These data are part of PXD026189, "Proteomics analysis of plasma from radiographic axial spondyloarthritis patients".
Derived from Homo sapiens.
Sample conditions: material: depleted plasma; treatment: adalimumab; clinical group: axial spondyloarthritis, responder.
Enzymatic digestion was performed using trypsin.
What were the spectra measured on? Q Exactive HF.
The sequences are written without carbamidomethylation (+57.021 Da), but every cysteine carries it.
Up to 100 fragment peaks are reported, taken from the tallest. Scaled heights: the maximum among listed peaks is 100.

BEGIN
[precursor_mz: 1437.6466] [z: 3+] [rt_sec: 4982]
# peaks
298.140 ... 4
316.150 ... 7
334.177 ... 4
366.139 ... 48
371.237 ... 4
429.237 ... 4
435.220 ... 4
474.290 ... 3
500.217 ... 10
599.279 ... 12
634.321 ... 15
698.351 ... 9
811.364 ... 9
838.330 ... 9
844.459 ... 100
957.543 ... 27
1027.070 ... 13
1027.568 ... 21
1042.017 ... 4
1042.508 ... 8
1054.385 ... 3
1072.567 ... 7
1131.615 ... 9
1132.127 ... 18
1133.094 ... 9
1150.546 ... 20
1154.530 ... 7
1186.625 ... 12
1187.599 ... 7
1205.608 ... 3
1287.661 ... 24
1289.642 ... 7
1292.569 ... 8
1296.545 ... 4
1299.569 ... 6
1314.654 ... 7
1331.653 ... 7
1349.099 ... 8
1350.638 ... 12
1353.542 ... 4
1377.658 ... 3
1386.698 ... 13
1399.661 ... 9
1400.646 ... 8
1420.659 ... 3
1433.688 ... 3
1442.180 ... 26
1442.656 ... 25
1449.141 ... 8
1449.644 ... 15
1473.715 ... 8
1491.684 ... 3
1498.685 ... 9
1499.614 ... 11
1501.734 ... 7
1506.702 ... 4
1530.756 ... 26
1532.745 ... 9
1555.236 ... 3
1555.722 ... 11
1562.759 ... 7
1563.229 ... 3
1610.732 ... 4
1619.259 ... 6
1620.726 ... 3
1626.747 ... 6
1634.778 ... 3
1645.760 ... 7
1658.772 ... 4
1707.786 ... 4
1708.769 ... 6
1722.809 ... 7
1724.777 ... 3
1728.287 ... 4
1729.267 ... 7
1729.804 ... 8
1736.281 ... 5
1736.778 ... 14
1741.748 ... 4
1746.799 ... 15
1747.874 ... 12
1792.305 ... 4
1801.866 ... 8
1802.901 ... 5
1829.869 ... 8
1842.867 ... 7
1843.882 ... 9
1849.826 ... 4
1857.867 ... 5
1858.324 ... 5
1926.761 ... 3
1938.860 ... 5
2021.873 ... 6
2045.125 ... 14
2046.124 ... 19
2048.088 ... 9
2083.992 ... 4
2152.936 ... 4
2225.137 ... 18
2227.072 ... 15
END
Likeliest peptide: no peptide assigned